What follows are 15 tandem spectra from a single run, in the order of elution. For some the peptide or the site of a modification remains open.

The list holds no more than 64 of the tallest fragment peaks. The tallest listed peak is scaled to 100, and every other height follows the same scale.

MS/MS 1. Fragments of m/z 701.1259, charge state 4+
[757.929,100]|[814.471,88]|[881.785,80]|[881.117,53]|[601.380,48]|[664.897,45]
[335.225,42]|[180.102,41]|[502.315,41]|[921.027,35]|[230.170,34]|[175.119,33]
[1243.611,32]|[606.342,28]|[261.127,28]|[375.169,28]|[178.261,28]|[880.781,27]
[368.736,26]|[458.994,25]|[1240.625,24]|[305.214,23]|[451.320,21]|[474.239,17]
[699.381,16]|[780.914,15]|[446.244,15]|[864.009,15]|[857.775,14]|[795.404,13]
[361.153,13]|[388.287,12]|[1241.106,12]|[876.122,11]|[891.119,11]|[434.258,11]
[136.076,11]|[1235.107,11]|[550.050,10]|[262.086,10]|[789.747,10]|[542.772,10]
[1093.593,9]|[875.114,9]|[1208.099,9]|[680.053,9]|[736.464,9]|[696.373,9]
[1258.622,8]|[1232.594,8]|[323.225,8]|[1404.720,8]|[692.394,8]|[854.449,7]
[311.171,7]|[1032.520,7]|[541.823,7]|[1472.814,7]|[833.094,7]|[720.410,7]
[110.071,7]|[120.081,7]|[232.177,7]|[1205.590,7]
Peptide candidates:
1. [+304.2071]-ESEK[+304.2071]EWYFGNADK[+304.2071]ER isolated at M+1 (confidence 0.99)
Monoisotopic mass: 2799.4649 Da
Matched intensity: 18%
Order taken from the database: S2-K4, G9-D12, K13-E14
Matched peaks: 120.081 immonium F, 136.076 immonium Y, 175.119 y1, 305.214 whole tag, 368.736 y3++, 434.258 b1, 541.823 b4++, 606.342 b5++, 696.373 p-H2O++++, 699.381 b6++, 736.464 y3, 780.914 b7++, 789.747 y14+++, 795.404 y10++, 854.449 b8++, 876.122 b14+++, 1093.593 y7

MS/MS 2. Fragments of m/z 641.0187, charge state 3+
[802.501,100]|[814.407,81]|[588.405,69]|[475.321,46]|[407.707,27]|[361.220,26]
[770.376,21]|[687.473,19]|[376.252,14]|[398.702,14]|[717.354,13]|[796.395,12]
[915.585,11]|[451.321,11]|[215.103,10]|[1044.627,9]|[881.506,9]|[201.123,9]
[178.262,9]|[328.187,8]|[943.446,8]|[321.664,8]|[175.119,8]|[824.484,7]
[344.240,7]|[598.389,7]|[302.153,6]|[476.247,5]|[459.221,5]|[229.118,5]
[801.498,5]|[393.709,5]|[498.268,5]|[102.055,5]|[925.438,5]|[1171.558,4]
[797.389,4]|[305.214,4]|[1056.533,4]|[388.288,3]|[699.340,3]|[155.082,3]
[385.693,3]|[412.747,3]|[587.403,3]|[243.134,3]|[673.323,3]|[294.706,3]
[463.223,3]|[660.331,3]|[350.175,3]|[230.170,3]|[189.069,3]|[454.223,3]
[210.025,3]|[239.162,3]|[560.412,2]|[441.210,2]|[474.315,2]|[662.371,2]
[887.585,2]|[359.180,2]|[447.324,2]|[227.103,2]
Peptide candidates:
1. [+304.2071]-AVLVDLEPGTMDSIR isolated at M+1 (confidence 0.99)
Monoisotopic mass: 1919.0359 Da
Matched intensity: 49%
Order taken from the database: P8-I14
Matched peaks: 102.055 immonium E, 155.082 int PG, 175.119 y1, 201.123 int SI, 215.103 int VD, 227.103 int EP, 229.118 int DL, 243.134 int LE, 302.153 y5-H2O++, 305.214 whole tag, 328.187 int LVD, 376.252 b1, 447.324 a2, 475.321 b2, 560.412 a3, 588.405 b3, 687.473 b4, 802.501 b5, 887.585 a6, 915.585 b6, 1044.627 b7

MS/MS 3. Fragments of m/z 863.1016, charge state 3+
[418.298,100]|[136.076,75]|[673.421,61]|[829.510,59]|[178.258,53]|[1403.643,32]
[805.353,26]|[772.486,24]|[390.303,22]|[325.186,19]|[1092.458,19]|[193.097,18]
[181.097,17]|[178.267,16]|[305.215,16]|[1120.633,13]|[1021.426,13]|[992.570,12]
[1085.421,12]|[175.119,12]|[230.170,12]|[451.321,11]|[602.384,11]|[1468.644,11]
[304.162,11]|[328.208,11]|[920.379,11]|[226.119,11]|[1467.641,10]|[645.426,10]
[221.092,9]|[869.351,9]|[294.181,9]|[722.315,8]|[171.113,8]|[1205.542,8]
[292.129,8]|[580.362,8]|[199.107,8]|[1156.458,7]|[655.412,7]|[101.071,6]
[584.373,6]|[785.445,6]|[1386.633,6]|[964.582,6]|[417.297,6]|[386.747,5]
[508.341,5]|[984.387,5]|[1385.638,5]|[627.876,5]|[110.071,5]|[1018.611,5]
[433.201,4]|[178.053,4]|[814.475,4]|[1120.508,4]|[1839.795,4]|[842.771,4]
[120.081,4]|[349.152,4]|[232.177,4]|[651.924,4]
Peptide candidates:
1. [+304.2071]-IPSAVGYQPTLATDM[+15.9949]GTMQ[+0.9840]ER (confidence 0.85)
2. something else (confidence 0.15)
Monoisotopic mass: 2586.2630 Da
Matched intensity: 77%
Order taken from the database: P2-S3, P9-L11, G16-M18
Matched peaks: 101.071 immonium Q, 136.076 immonium Y, 171.113 int AV, 175.119 y1, 181.097 int PT-H2O, 193.097 int GY-CO, 199.107 int PT, 221.092 int GY, 226.119 int QP, 292.129 int YQ, 304.162 y2, 305.215 whole tag, 349.152 int GYQ, 390.303 a1, 418.298 b1, 433.201 y3, 584.373 b3-H2O, 602.384 b3, 645.426 a4, 655.412 b4-H2O, 673.421 b4, 722.315 y6, 772.486 b5, 805.353 y7-CH4SO, 829.510 b6, 869.351 y7, 920.379 y8-CH4SO, 964.582 a7, 984.387 y8, 992.570 b7, 1021.426 y9-CH4SO, 1085.421 y9, 1092.458 y10-CH4SO, 1120.633 b8, 1156.458 y10, 1205.542 y11-CH4SO, 1403.643 y13-CH4SO, 1467.641 y13, 1468.644 y13 iso1

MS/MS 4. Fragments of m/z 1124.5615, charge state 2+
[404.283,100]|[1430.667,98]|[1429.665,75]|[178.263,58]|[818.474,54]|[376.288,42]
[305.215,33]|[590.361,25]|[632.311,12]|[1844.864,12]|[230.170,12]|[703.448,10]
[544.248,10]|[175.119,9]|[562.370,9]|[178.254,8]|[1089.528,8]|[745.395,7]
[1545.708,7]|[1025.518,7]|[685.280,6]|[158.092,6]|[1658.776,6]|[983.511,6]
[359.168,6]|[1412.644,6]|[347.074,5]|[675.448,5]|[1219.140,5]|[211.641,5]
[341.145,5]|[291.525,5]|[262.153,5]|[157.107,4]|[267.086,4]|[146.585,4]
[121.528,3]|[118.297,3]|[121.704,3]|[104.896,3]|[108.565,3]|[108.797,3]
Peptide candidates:
1. [+304.2071]-VWLDPN[+0.9840]ETNEIANANSR (confidence 0.75)
2. [+304.2071]-VWLDPNETN[+0.9840]EIANANSR (confidence 0.05)
3. something else (confidence 0.20)
Matched peaks (top candidate): 157.107 y1-H2O, 158.092 y1-NH3, 175.119 y1, 262.153 y2, 305.215 whole tag, 359.168 y3-NH3, 376.288 a1, 404.283 b1, 544.248 y5-NH3, 562.370 a2, 590.361 b2, 632.311 y6, 675.448 a3, 703.448 b3, 745.395 y7, 818.474 b4, 1089.528 y10, 1412.644 y13-H2O, 1430.667 y13, 1658.776 y15, 1844.864 y16

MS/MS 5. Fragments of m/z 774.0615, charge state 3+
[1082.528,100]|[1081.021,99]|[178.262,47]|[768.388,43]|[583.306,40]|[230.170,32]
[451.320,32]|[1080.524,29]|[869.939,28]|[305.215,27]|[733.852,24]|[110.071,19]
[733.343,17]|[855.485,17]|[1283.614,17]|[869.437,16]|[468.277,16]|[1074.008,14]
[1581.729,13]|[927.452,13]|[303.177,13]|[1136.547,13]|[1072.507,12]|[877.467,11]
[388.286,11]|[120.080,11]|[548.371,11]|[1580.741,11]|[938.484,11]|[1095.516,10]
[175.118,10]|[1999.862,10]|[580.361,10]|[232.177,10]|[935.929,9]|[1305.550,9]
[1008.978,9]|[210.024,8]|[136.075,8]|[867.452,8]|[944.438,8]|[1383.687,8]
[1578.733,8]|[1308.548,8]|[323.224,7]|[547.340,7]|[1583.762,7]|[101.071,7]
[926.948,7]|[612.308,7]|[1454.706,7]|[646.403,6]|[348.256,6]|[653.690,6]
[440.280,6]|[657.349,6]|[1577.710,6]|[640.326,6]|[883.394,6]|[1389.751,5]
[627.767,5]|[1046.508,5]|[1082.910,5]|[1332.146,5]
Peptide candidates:
1. [+304.2071]-YDGQVAVFGSDFQEK[+304.2071], carrying a sodium ion in place of a proton (+21.982 Da) at an undetermined site (confidence 0.90)
Matched peaks: 101.071 immonium Q, 120.080 immonium F, 136.075 immonium Y, 305.215 whole tag, 440.280 a1, 451.320 y1, 468.277 b1, 580.361 y2, 583.306 b2, 640.326 b3, 768.388 b4, 855.485 y4, 867.452 b5, 869.437 y13++, 869.939 y13++ iso1, 926.948 y14++, 927.452 y14++ iso1, 938.484 b6, 1136.547 y7, 1283.614 y8

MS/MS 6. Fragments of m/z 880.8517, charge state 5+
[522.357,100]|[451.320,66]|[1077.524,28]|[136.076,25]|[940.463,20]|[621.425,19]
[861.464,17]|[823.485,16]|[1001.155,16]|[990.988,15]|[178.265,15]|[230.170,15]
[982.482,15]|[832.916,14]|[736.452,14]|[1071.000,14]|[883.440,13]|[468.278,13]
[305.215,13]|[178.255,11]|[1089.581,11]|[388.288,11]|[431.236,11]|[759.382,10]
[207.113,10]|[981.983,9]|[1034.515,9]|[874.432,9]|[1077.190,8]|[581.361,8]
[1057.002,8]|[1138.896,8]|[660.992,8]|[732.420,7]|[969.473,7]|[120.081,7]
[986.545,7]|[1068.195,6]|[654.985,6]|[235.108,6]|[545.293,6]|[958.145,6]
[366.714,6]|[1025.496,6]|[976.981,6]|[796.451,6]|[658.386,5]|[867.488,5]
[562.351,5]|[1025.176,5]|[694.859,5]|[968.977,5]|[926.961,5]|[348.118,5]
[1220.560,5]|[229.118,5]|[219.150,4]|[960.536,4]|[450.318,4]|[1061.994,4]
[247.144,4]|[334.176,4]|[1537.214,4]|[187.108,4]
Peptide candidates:
1. [+304.2071]-YLTNAYSRDEFTNTC[+57.0215]PSDK[+304.2071]EVEIAYSDVAK[+304.2071] isolated at M+1 (confidence 0.99)
Monoisotopic mass: 4398.2147 Da
Matched intensity: 73%
Order taken from the database: T3-N4, Y6-D9, P16-D18, V21-E22, I23-A24
Matched peaks: 120.081 immonium F, 136.076 immonium Y, 207.113 int AY-CO, 229.118 int EV, 235.108 int AY, 305.215 whole tag, 451.320 y1, 468.278 b1, 522.357 y2, 562.351 int K[+304.2071]E, 581.361 b2, 621.425 y3, 694.859 b9++, 732.420 int PSDK[+304.2071], 736.452 y4, 759.382 b10++, 796.451 b4, 823.485 y5, 832.916 b11++, 861.464 int PSDK[+304.2071]E, 867.488 b5, 874.432 b12-H2O++, 883.440 b12++, 940.463 b13++, 958.145 b19+++, 960.536 int PSDK[+304.2071]EV, 981.983 b14-H2O++, 982.482 b14-H2O++ iso1, 986.545 y6, 990.988 b14++, 1001.155 b20+++, 1061.994 b15-H2O++, 1071.000 b15++, 1077.190 b22+++, 1077.524 b22+++ iso1, 1220.560 b18++

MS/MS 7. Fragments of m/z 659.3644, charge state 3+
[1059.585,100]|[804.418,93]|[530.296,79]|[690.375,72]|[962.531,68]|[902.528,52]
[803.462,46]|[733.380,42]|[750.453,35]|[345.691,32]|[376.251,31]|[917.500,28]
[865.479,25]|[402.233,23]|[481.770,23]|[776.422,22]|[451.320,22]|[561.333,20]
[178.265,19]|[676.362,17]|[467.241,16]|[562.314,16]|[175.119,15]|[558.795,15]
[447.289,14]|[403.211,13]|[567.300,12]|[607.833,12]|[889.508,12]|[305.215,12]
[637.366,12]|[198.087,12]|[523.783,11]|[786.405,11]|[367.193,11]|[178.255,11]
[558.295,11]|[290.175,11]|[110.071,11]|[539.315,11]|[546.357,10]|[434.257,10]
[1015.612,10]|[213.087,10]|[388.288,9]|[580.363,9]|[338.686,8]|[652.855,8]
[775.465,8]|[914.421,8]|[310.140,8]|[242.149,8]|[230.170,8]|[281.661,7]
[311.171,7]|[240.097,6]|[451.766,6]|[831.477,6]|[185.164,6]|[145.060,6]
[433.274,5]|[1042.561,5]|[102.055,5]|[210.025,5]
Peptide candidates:
1. [+304.2071]-AANN[+0.9840]GALPPDLSYIVR (confidence 0.60)
2. [+304.2071]-AAN[+0.9840]NGALPPDLSYIVR (confidence 0.40)
Matched peaks (top candidate): 175.119 y1, 213.087 int PD, 242.149 int GAL, 305.215 whole tag, 310.140 int PPD, 376.251 b1, 447.289 b2, 481.770 y8++, 530.296 y9++, 561.333 b3, 637.366 y5, 676.362 b4, 733.380 b5, 750.453 y6, 776.422 a6, 786.405 b6-H2O, 804.418 b6, 865.479 y7, 889.508 a7, 917.500 b7, 962.531 y8, 1042.561 y9-NH3, 1059.585 y9

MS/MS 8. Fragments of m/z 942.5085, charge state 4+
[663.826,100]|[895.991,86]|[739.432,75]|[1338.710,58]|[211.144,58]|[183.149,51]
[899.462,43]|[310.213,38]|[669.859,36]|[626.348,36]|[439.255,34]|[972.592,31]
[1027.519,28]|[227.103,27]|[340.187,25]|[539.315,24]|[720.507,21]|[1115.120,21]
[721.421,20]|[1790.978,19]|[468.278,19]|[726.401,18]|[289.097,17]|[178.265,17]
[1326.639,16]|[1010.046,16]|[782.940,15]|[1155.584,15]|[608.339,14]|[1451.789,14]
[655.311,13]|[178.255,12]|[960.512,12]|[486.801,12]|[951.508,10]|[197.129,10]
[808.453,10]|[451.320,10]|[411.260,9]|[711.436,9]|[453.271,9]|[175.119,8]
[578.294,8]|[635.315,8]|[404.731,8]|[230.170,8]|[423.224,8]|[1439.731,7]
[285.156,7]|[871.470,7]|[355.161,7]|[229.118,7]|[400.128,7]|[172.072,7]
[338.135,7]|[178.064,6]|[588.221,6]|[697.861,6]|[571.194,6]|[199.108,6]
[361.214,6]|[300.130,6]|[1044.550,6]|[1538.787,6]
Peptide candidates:
1. [+304.2071]-YASIC[+57.0215]QQNGIVPIVEPEILPD[-18.0106]GDHDLK[+304.2071]R (confidence 0.45)
2. [+304.2071]-YASIC[+57.0215]QQNGIVPIVEPEILPDGD[-18.0106]HDLK[+304.2071]R (confidence 0.45)
Matched peaks (top candidate): 172.072 int NG, 175.119 y1, 183.149 int PI-CO, 197.129 int VP, 199.108 int EP-CO, 211.144 int PI, 227.103 int EP, 229.118 int VE, 285.156 int NGI, 289.097 int C[+57.0215]Q, 300.130 int QNG, 310.213 int IVP, 340.187 int PEI, 439.255 int PIVE, 453.271 int PEIL, 468.278 b1, 486.801 y5++, 539.315 b2, 608.339 b3-H2O, 626.348 b3, 669.859 y9++, 711.436 a4, 720.507 y3, 721.421 b4-H2O, 726.401 y10++, 739.432 b4, 782.940 y11++, 871.470 a5, 895.991 y13++, 899.462 b5, 951.508 y14-H2O++, 960.512 y14++, 972.592 y5, 1010.046 y15++, 1027.519 b6, 1115.120 y17++, 1155.584 b7, 1326.639 b9, 1338.710 y9, 1439.731 b10, 1451.789 y10, 1538.787 b11, 1790.978 y13

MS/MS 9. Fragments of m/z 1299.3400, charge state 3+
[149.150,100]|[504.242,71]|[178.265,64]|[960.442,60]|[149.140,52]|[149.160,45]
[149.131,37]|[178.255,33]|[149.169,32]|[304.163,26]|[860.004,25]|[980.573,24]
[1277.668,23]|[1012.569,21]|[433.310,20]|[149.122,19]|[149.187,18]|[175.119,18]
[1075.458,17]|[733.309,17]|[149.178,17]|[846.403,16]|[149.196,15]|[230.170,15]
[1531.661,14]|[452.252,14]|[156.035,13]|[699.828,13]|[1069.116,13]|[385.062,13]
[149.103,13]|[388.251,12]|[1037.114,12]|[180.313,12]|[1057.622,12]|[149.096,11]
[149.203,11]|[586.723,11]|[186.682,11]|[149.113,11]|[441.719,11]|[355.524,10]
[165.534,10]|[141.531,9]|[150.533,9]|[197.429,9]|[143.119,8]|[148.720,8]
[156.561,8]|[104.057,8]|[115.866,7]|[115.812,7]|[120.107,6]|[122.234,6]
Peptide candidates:
1. [+304.2071]-M[+15.9949]VSLLQEK[+304.2071]NDLQLQVQAEQDNLNDAEER isolated at M+1 (confidence 0.90)
Monoisotopic mass: 3893.9926 Da
Matched intensity: 29%
Order taken from the database: V2-Q12, Q14-V15, Q16-Q19, N23-D24, A25-E26
Matched peaks: 175.119 y1, 304.163 y2, 452.252 b1, 504.242 y4, 733.309 y6, 846.403 y7, 960.442 y8, 1012.569 b12++, 1057.622 b7-CH4SO, 1069.116 b13++, 1075.458 y9, 1277.668 p-CH4SO+++, 1531.661 y13

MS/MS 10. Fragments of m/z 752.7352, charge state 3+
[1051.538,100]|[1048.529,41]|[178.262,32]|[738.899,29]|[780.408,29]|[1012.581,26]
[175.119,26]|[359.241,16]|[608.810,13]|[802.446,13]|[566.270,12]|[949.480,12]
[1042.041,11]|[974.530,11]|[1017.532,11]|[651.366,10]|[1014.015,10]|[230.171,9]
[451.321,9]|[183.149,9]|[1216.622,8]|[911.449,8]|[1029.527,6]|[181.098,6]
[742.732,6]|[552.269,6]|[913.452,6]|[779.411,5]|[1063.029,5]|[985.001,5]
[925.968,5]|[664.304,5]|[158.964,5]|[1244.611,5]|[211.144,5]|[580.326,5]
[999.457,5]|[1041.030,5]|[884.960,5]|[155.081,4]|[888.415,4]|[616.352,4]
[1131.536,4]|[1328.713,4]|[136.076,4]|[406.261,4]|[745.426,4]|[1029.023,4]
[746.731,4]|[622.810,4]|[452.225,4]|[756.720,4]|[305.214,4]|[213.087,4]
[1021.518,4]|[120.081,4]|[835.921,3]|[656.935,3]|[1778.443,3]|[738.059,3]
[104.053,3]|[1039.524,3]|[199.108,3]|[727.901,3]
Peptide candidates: no reliable match

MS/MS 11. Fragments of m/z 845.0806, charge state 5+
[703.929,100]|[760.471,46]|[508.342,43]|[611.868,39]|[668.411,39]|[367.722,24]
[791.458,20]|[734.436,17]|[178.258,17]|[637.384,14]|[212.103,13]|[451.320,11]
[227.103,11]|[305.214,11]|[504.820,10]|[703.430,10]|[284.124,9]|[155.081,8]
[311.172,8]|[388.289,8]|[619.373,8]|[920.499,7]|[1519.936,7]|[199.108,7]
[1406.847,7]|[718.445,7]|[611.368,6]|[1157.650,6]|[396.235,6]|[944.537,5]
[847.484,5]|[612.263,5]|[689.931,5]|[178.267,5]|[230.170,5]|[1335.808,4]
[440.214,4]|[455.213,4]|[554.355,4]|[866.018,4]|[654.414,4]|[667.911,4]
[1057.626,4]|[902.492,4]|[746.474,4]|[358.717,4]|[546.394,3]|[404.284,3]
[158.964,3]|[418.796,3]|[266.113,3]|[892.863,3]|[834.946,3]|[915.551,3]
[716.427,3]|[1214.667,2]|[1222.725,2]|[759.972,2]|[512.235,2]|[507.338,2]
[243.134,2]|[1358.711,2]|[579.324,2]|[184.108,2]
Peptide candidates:
1. [+304.2071]-VK[+304.2071]GDVDLALPNVEGDLK[+304.2071]GPEIDIEGPEGK[+304.2071] isolated at M+1 (confidence 0.95)
Monoisotopic mass: 4219.3734 Da
Matched intensity: 83%
Order taken from the database: G3-D4, P10-N11, E13-K17, G18-I23
Matched peaks: 155.081 int GP, 184.108 int PN-CO, 199.108 int PE-CO, 212.103 int PN, 227.103 int PE, 243.134 int EI, 266.113 int GPE-H2O, 284.124 int GPE, 305.214 whole tag, 311.172 int PNV, 358.717 y4-H2O++, 367.722 y4++, 396.235 y5++, 404.284 b1, 418.796 b2++, 440.214 int PNVE, 451.320 y1, 455.213 int PEID, 504.820 b4++, 508.342 y2, 546.394 int LK[+304.2071], 554.355 b5++, 611.868 b6++, 612.263 int PNVEGD, 619.373 y3-H2O, 637.384 y3, 668.411 b7++, 703.929 b8++, 716.427 y4-H2O, 718.445 int GDLK[+304.2071], 734.436 y4, 760.471 b9++, 791.458 y5, 866.018 b11++, 892.863 b17+++, 902.492 y6-H2O, 915.551 b12++, 920.499 y6, 1222.725 b6, 1335.808 b7, 1406.847 b8, 1519.936 b9

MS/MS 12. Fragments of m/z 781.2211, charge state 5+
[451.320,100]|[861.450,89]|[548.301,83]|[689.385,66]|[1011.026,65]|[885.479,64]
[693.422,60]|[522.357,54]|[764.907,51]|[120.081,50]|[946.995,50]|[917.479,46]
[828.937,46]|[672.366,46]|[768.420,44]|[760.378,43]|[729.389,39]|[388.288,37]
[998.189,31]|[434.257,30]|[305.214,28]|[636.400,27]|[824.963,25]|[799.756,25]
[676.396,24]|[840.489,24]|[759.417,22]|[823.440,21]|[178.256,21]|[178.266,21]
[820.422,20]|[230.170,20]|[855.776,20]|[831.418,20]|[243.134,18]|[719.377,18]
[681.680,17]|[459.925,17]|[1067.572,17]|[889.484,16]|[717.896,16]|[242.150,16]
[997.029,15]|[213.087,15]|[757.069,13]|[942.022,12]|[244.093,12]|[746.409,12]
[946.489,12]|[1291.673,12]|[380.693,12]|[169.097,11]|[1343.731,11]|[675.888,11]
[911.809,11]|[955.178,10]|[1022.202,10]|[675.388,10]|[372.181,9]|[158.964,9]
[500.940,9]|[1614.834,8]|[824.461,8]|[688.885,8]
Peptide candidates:
1. [+304.2071]-ENPNANK[+304.2071]GTLEDQIIQANPALEAFGNAK[+304.2071] and a sodium ion in place of a proton (+21.982 Da), position not fixed by the fragments (confidence 0.90)
Matched peaks: 120.081 immonium F, 169.097 int PA, 242.150 int QI, 243.134 int LE, 244.093 int DQ, 305.214 whole tag, 434.257 b1, 451.320 y1, 522.357 y2, 548.301 b2, 636.400 y3, 672.366 y10++, 676.396 y4-NH3, 693.422 y4, 729.389 y11++, 759.417 b9-NH3++, 764.907 y12++, 820.422 y13-NH3++, 828.937 y13++, 840.489 y5, 885.479 y14++, 942.022 y15++, 1343.731 y10

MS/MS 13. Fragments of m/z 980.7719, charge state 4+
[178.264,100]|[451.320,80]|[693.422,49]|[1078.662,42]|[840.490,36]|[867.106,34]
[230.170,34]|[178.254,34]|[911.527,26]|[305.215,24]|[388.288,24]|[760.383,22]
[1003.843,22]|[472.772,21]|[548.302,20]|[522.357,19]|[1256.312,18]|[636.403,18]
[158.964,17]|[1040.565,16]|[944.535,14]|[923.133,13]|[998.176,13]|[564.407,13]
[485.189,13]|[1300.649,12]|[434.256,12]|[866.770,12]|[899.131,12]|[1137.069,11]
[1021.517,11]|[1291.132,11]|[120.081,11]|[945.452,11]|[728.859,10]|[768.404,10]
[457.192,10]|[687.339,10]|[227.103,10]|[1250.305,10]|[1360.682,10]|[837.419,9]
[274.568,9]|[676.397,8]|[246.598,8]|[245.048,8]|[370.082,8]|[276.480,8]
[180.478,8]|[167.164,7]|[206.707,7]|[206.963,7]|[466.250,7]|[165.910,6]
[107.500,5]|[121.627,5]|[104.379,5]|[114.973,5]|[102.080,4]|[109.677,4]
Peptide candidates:
1. [+304.2071]-EESGK[+304.2071]M[+15.9949]QGTLEDQIISAN[+0.9840]PLLEAFGNAK[+304.2071] (confidence 0.45)
2. [+304.2071]-EESGK[+304.2071]M[+15.9949]Q[+0.9840]GTLEDQIISANPLLEAFGNAK[+304.2071] (confidence 0.10)
3. [+304.2071]-EESGK[+304.2071]M[+15.9949]QGTLEDQ[+0.9840]IISANPLLEAFGNAK[+304.2071] (confidence 0.10)
4. [+304.2071]-EESGK[+304.2071]M[+15.9949]QGTLEDQIISANPLLEAFGNAK[+304.2071] isolated at M+1 (confidence 0.10)
5. something else (confidence 0.25)
Matched peaks (top candidate): 120.081 immonium F, 305.215 whole tag, 434.256 b1, 451.320 y1, 522.357 y2, 636.403 y3, 676.397 y4-NH3, 693.422 y4, 840.490 y5, 911.527 y6, 1040.565 y7

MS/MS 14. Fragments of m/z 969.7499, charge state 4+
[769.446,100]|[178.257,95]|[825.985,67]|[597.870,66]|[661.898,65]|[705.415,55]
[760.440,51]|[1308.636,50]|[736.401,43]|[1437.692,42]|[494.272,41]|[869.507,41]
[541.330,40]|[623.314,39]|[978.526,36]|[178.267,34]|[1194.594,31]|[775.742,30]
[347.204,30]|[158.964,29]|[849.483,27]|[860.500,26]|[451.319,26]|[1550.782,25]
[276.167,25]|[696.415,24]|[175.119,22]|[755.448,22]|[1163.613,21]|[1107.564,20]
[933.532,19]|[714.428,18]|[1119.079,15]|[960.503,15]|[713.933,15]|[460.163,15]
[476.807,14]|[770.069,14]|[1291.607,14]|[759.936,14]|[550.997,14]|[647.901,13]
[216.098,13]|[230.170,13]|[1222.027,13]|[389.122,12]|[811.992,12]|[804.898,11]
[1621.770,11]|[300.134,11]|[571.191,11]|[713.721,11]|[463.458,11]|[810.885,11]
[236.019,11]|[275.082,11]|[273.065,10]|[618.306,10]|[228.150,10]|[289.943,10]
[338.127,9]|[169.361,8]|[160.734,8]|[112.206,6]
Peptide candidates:
1. [+304.2071]-K[+304.2071]SQELQSQLSQC[+57.0215]NNALENSEELLEFATR isolated at M+1 (confidence 0.65)
2. [+304.2071]-K[+304.2071]SQELQSQLSQC[+57.0215]N[+0.9840]NALENSEELLEFATR (confidence 0.20)
3. [+304.2071]-K[+304.2071]SQELQSQLSQC[+57.0215]NN[+0.9840]ALENSEELLEFATR (confidence 0.10)
Matched peaks (top candidate): 175.119 y1, 216.098 int SQ, 275.082 int C[+57.0215]N, 276.167 y2, 347.204 y3, 389.122 int C[+57.0215]NN, 460.163 int C[+57.0215]NNA, 476.807 b3++, 494.272 y4, 541.330 b4++, 597.870 b5++, 623.314 y5, 661.898 b6++, 696.415 b7-H2O++, 705.415 b7++, 736.401 y6, 760.440 b8-H2O++, 769.446 b8++, 825.985 b9++, 849.483 y7, 860.500 b10-H2O++, 869.507 b10++, 933.532 b11++, 978.526 y8, 1107.564 y9, 1119.079 b14-NH3++, 1194.594 y10, 1291.607 y11-NH3, 1308.636 y11, 1437.692 y12, 1550.782 y13

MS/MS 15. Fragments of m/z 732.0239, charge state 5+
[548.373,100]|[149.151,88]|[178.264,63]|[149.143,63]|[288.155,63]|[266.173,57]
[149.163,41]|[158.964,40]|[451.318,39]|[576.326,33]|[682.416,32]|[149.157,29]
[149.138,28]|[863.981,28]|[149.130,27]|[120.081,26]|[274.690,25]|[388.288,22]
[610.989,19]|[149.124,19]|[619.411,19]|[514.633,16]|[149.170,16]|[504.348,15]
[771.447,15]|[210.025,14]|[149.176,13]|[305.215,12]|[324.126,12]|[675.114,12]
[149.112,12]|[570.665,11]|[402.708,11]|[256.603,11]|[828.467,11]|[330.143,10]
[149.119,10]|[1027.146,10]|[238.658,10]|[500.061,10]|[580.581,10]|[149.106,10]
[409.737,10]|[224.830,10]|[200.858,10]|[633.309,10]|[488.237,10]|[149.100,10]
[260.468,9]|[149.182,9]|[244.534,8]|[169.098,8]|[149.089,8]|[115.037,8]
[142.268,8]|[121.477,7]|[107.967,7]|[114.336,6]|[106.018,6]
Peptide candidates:
1. [+304.2071]-KAFEEAEK[+304.2071]NAPAIIFIDELDAIAPK[+304.2071] (confidence 0.55)
2. K[+304.2071]AFEEAEK[+304.2071]NAPAIIFIDELDAIAPK[+304.2071] (confidence 0.30)
3. something else (confidence 0.15)
Matched peaks (top candidate): 120.081 immonium F, 274.690 y2++, 305.215 whole tag, 451.318 y1, 504.348 b2, 514.633 b8+++, 548.373 y2, 576.326 b10+++, 619.411 y3, 771.447 b8++, 828.467 b9++, 863.981 b10++

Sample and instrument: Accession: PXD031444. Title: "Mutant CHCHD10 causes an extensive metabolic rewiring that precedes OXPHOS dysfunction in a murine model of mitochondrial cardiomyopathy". The origin of the sample is Mus musculus. Conditions of this sample: material: heart. The digest was prepared with trypsin. Instrument: Orbitrap Fusion Lumos (fragmentation by HCD).